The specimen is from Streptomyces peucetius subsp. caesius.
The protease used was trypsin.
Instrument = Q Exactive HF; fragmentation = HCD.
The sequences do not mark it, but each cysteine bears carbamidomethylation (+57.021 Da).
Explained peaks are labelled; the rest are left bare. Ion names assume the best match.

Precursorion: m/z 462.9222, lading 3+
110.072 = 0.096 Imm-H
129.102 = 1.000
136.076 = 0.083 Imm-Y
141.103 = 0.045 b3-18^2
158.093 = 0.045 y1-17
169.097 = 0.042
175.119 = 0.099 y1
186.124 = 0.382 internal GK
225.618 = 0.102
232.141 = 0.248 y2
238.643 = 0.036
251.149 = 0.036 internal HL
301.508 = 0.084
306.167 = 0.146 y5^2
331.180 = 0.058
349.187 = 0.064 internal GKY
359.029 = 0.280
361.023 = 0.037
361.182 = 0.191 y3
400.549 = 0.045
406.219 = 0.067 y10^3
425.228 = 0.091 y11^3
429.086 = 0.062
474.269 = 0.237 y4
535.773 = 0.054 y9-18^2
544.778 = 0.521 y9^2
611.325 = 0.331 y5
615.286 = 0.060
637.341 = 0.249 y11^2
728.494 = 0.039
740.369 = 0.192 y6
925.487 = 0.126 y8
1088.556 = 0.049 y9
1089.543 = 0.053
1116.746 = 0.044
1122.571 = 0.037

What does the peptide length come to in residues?
Number of residues: 12.

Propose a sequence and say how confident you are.
LGKYGKEHLEGR [confident, 99%]